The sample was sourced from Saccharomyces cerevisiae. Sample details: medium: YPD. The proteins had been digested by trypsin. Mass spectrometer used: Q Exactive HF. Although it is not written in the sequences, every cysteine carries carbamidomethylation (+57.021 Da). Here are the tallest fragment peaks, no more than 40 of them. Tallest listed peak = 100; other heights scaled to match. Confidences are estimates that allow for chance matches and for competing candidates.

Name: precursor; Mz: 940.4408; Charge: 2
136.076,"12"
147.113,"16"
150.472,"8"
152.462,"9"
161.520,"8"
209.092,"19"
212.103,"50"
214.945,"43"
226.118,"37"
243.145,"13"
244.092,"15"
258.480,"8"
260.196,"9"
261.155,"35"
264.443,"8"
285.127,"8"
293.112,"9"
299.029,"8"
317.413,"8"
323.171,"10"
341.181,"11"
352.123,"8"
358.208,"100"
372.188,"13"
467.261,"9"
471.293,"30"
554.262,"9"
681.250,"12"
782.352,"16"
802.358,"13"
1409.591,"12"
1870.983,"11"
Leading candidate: NKEDSLDHGSNPDLPNK (strong)
Formula: C77H122N24O31
Monoisotopic mass: 1878.8708 Da
Mass error: -2.0 ppm
Intensity explained: 57%
Bond coverage: 7 of 16
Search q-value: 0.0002
Precursor neutral mass: 1878.867 Da
Order taken from the database: N1-K2, D4-D7, H8-D13
Explained peaks:
m/z 147.113: y1+
m/z 212.103: int NP
m/z 226.118: b2-NH3+
m/z 243.145: b2+
m/z 261.155: y2+
m/z 341.181: y3-NH3+
m/z 358.208: y3+
m/z 372.188: b3+
m/z 471.293: y4+
m/z 802.358: b7+
m/z 1409.591: b13+